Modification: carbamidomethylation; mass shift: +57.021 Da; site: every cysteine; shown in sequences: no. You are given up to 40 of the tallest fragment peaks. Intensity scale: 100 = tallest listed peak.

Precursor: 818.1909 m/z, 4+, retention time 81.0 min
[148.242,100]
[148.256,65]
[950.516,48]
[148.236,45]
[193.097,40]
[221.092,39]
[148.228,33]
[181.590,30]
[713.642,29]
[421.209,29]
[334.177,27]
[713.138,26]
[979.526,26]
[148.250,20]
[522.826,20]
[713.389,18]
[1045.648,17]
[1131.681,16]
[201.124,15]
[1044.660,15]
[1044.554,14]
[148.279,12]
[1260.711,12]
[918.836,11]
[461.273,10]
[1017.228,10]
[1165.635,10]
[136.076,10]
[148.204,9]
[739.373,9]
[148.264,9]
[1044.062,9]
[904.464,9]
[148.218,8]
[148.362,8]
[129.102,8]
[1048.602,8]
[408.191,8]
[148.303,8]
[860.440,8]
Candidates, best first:
#1 GYLSPYFINKPETGSIELESPFILLADKK: probable
Modifications: none
Monoisotopic mass: 3268.7271 Da
Measured neutral mass: 3268.734 Da
Ion assignments: y4 461.273 | y9²⁺ 522.826 | y10 +S 1131.681 | y11 +E 1260.711 | y19²⁺ 1044.062 | y25³⁺ 950.516 | y26³⁺ +S 979.526 | y27³⁺ +L 1017.228 | b2 +GY 221.092 | b3 +L 334.177 | b4 +S 421.209 | y1-H2O 129.102 | a2 193.097 | int. PYF 408.191 | imm Y 136.076

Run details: Digestion was done with trypsin. The instrument used was Orbitrap Eclipse.